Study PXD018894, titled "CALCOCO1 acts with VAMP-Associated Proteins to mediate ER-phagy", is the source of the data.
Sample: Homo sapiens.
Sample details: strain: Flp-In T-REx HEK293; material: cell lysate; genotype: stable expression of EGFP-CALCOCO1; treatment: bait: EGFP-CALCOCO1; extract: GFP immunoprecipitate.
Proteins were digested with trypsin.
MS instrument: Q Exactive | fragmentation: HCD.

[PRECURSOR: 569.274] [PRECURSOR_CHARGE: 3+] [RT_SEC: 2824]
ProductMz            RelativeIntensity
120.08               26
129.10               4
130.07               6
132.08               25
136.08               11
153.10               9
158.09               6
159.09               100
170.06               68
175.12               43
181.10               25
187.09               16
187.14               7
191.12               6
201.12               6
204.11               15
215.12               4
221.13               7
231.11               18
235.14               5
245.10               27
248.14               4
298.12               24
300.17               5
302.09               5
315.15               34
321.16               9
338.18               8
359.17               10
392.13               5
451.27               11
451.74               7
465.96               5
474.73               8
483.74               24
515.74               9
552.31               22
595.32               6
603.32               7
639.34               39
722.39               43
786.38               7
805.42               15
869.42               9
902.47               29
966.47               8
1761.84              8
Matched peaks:
175.12,y(1)
338.18,y(2)
451.27,y(3)
552.31,y(4)
639.34,y(5)
786.38,y(6)
515.74,y(8)++
315.15,b(2)
158.09,y(1)-NH3
321.16,y(2)-NH3
722.39,y(6)-CH4SO
869.42,y(7)-CH4SO
966.47,y(8)-CH4SO
483.74,y(8)-CH4SO++
298.12,b(2)-NH3
245.10,internal-PM[Oxidation]
392.13,internal-PM[Oxidation]M[Oxidation]
120.08,immonium F
136.08,immonium Y
159.09,immonium W
Top hit: WQFTLPM[Oxidation]M[Oxidation]STLYR (99%)
Elemental formula: C78H116N18O21S2
Intensity explained: 59%
Bonds covered: 8 of 12
Protein's organism: Homo sapiens
Stretches of unproven order: W1-Q2, F3-L5, P6-M7